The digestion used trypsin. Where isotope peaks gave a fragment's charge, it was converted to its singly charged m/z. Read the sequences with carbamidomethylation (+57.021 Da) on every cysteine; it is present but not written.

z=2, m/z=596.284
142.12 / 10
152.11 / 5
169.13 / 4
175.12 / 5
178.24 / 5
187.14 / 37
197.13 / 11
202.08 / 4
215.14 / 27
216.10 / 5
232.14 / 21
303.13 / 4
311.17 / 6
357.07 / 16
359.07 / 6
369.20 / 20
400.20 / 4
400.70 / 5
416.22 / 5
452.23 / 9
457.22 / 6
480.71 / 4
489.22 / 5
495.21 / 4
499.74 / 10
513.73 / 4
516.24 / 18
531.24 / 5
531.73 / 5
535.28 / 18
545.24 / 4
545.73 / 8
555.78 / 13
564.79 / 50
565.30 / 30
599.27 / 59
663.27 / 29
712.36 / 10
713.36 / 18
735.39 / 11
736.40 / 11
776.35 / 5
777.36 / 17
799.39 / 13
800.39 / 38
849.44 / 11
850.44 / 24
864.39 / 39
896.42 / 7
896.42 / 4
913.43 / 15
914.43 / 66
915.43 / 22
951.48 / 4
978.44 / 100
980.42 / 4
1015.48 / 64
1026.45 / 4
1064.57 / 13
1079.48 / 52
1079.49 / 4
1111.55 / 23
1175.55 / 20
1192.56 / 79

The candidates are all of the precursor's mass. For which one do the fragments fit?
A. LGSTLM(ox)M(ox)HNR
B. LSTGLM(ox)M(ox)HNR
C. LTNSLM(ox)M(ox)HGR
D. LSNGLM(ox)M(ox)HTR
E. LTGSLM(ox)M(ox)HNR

LTNSLM(ox)M(ox)HGR, listed as C. Per candidate, the matched b and y ions number 1 for A, 1 for B, 10 for C, 1 for D and 3 for E.

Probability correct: 0.99
Fragment annotation: 175.12 = y1 +R, 232.14 = y2 +G, 369.20 = y3 +H, 516.24 = y4 +M(ox), 663.27 = y5 +M(ox), 776.35 = y6 +L, 489.22 = y8 2+ +NS, 215.14 = b2 +LT, 416.22 = b4 +NS, 480.71 = b8 2+, 452.23 = y4-CH4SO, 599.27 = y5-CH4SO, 712.36 = y6-CH4SO, 799.39 = y7-CH4SO, 913.43 = y8-CH4SO, 457.22 = y8-CH4SO 2+, 531.24 = y9-NH3 2+, 197.13 = b2-H2O, 311.17 = b3-H2O, 187.14 = a2